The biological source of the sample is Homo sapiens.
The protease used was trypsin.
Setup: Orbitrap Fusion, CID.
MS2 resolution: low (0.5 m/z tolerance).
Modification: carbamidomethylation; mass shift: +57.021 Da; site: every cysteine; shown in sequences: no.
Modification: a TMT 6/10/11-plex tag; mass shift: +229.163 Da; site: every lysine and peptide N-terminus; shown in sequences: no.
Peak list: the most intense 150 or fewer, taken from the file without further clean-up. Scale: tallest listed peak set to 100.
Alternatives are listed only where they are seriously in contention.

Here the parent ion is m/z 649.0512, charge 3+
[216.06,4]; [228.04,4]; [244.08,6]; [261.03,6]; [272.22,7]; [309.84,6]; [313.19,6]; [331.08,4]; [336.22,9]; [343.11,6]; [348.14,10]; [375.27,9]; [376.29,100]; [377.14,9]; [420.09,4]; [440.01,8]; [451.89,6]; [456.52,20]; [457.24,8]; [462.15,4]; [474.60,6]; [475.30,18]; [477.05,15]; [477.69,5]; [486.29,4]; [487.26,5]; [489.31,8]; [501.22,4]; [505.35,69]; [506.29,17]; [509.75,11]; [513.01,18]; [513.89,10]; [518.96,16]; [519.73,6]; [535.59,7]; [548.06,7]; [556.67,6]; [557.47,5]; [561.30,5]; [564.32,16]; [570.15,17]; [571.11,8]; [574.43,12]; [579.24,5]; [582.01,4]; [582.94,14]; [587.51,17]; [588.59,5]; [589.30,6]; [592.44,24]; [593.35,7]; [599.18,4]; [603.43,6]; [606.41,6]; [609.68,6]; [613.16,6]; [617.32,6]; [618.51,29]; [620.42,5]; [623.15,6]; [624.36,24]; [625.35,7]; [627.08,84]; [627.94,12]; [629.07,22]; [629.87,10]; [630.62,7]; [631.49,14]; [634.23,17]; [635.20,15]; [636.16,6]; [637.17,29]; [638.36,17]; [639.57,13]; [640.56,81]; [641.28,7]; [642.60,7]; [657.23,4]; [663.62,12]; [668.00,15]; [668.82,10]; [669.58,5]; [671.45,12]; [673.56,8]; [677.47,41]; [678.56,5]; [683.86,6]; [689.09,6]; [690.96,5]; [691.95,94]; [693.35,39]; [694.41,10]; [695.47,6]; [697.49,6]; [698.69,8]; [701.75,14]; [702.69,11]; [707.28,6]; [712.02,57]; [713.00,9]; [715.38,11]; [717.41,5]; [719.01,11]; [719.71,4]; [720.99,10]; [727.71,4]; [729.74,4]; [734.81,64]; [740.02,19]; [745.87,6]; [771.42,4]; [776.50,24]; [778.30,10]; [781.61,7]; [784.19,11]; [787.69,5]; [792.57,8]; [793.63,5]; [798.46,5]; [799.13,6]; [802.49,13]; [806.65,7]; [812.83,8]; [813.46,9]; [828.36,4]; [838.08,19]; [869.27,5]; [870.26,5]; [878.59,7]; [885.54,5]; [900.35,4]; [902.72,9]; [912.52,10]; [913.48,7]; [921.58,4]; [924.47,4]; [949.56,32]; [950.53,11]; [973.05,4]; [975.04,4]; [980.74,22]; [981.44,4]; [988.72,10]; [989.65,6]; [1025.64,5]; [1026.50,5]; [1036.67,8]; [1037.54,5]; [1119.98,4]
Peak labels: y1 +K 376.29 | y2 +E 505.35 | y3 +S 592.44 | y4 +T 693.35 | y5 +I 806.65 | y11++ 701.75 | b6 813.46 | b7 +V 912.52 | b8 +I 1025.64 | b10++ +NI 627.08 | b11++ +T 677.47 | b12++ +S 720.99 | y3-H2O 574.43 | b4-NH3 624.36 | b12-H2O++ 712.02 | y1 isotope 377.14 | y2 isotope 506.29 | y3 isotope 593.35 | b4-NH3 isotope 625.35 | y4 isotope 694.41 | b7 isotope 913.48
Best hit: NLSPTAVINITSEK, near certain
Elemental formula: C80[13C]8H151N19[15N]2O27
Bonds covered: 9 of 13
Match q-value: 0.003
Species: Homo sapiens
Measured neutral mass: 1944.132 Da